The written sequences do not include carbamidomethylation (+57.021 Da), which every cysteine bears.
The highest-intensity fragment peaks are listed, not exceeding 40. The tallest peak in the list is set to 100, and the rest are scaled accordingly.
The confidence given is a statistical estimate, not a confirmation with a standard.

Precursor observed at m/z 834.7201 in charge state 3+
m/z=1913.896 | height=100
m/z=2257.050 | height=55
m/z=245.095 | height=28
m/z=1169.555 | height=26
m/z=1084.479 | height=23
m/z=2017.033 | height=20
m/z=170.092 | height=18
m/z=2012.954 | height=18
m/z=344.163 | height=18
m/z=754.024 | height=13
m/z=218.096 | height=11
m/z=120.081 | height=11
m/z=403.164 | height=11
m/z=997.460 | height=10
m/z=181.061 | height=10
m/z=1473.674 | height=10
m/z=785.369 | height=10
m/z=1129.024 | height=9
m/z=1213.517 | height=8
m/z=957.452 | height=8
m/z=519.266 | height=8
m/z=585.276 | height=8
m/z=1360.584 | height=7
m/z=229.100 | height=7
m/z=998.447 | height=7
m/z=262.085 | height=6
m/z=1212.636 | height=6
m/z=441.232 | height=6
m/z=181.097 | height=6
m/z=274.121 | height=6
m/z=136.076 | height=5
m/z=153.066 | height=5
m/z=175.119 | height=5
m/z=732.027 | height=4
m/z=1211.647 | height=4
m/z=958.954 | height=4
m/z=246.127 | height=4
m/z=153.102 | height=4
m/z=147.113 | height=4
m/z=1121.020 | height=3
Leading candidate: NM[+15.9949]PMVPTLELFESPDHEGWTR, probability 75%; alternatively NMPM[+15.9949]VPTLELFESPDHEGWTR, probability 20%
From protein: Cytosol aminopeptidase (S-Lap7, Q500X4)
Taxon: Drosophila melanogaster
Observed mass: 2501.138 Da
Peak annotations for the leading candidate:
m/z=1913.896 | height=100 | label=y16
m/z=2257.050 | height=55 | label=?
m/z=245.095 | height=28 | label=internal-M[+15.9949]P
m/z=1169.555 | height=26 | label=?
m/z=1084.479 | height=23 | label=y9
m/z=2017.033 | height=20 | label=?
m/z=170.092 | height=18 | label=?
m/z=2012.954 | height=18 | label=y17
m/z=344.163 | height=18 | label=?
m/z=754.024 | height=13 | label=?
m/z=218.096 | height=11 | label=?
m/z=120.081 | height=11 | label=imm(F)
m/z=403.164 | height=11 | label=?
m/z=997.460 | height=10 | label=y8
m/z=181.061 | height=10 | label=?
m/z=1473.674 | height=10 | label=y12
m/z=785.369 | height=10 | label=y6
m/z=1129.024 | height=9 | label=?
m/z=1213.517 | height=8 | label=y10
m/z=957.452 | height=8 | label=y16(2+)
m/z=519.266 | height=8 | label=y4
m/z=585.276 | height=8 | label=?
m/z=1360.584 | height=7 | label=y11
m/z=229.100 | height=7 | label=internal-PM
m/z=998.447 | height=7 | label=?
m/z=262.085 | height=6 | label=b2
m/z=1212.636 | height=6 | label=?
m/z=441.232 | height=6 | label=internal-PTLE
m/z=181.097 | height=6 | label=?
m/z=274.121 | height=6 | label=?
m/z=136.076 | height=5 | label=?
m/z=153.066 | height=5 | label=?
m/z=175.119 | height=5 | label=y1
m/z=732.027 | height=4 | label=?
m/z=1211.647 | height=4 | label=?
m/z=958.954 | height=4 | label=?
m/z=246.127 | height=4 | label=?
m/z=153.102 | height=4 | label=?
m/z=147.113 | height=4 | label=?
m/z=1121.020 | height=3 | label=y19(2+)

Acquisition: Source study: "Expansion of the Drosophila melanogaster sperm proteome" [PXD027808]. The sample under study is from Drosophila melanogaster. The sample: strain: w1118; material: sperm from seminal vesicles; time: 7 days old; medium: cornmeal medium. Digestion was done with trypsin. Tandem mass spectra were obtained on Q Exactive.